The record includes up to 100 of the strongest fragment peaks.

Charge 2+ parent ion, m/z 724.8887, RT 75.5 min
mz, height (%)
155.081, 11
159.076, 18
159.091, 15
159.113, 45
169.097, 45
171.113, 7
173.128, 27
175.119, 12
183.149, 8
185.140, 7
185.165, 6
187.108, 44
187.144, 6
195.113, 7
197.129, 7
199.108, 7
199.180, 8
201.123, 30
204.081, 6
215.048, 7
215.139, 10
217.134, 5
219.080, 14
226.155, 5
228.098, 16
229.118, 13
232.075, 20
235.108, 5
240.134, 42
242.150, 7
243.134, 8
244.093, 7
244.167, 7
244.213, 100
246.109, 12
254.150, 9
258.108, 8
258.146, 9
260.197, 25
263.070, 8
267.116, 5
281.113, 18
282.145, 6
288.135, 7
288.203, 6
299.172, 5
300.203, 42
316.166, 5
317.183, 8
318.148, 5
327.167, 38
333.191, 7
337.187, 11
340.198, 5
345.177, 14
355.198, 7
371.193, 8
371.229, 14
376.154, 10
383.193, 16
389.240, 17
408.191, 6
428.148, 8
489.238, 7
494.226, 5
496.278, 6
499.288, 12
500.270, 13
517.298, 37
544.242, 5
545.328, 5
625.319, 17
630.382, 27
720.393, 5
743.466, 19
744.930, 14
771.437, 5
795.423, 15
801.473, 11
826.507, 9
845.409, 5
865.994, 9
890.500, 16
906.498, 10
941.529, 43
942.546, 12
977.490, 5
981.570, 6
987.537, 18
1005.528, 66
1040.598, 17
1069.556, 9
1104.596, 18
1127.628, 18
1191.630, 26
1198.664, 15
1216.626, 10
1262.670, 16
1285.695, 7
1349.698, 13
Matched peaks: 260.197 = y2 +LK, 389.240 = y3 +E, 517.298 = y4 +Q, 630.382 = y5 +I, 743.466 = y6 +L, 890.500 = y7 +M(ox), 1005.528 = y8 +D, 1104.596 = y9 +V, 1191.630 = y10 +S, 1262.670 = y11 +A, 1349.698 = y12 +S, 187.108 = b2 +VS, 258.146 = b3 +A, 345.177 = b4 +S, 371.229 = y3-H2O, 499.288 = y4-H2O, 500.270 = y4-NH3, 826.507 = y7-CH4SO, 941.529 = y8-CH4SO, 1040.598 = y9-CH4SO, 1127.628 = y10-CH4SO, 1198.664 = y11-CH4SO, 1285.695 = y12-CH4SO, 169.097 = b2-H2O, 240.134 = b3-H2O, 327.167 = b4-H2O, 159.113 = a2, 317.183 = a4, 228.098 = int(SAS-H2O), 246.109 = int(SAS), 371.193 = int(IQE), 376.154 = int(DM(ox)L), 489.238 = int(DM(ox)LI)
Interpretation: VSASVDM(ox)LIQELK (high, 99%)
Modifications: oxidation on M7; Molecular formula: C62H109N15O22S; Source protein: Glycerophosphoryl diester phosphodiesterase, putative (EHI_068320, C4LU25); Position in protein: 165-177; Neutral mass: 1447.763 Da
Looks chimeric with: AC(cam)FYSVFLDTPK (2+), giving 232.075 = b2, 244.167 = y2, 720.393 = y6, 906.498 = y8, 1069.556 = y9, 1216.626 = y10

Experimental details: Organism: Entamoeba histolytica HM-1:IMSS. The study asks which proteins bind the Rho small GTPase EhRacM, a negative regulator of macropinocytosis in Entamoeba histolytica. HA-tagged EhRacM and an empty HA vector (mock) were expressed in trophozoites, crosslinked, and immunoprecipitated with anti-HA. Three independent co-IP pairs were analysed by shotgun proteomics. Conditions of this sample: strain: HM-1:IMSS; material: trophozoites; genotype: empty vector (pEhEx-HA mock); treatment: DSP crosslinking; medium: BIS medium; extract: anti-HA co-immunoprecipitation eluate. Proteins were subjected to digestion with trypsin. Which instrument? Orbitrap Fusion Lumos.